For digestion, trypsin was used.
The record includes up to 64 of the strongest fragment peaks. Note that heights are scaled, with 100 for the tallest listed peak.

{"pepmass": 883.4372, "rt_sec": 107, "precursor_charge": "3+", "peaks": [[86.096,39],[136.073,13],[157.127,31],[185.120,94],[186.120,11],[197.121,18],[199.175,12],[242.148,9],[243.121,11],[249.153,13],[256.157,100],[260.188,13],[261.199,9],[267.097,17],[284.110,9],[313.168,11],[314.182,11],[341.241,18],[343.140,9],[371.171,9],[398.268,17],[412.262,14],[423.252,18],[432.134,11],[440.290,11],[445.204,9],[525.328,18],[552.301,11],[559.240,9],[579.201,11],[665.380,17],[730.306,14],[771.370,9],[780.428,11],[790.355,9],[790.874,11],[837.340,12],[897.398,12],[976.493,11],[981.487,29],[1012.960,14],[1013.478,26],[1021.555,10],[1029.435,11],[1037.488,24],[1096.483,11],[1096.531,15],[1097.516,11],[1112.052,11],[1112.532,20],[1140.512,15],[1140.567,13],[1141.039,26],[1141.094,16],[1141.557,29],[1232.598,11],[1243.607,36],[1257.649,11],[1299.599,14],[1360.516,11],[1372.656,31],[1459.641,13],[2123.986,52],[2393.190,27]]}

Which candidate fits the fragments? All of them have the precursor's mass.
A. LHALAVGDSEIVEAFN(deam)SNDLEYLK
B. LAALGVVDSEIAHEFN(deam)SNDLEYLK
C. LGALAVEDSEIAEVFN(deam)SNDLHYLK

B fits best. Compare the matched b and y ions: 7 for A, 12 for B and 3 for C.

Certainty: highly likely, 95%
Ion assignments:
  86.10 imm L/I
  136.07 imm Y
  423.25 y(3)
  432.13 internal-N(deam)SND
  552.30 y(4)
  665.38 y(5)
  780.43 y(6)
  790.87 y(13)++
  981.49 y(8)
  1012.96 y(17)++
  1096.53 y(9)
  1232.60 y(22)++
  1243.61 y(10)
  2123.99 y(18)
  2393.19 y(21)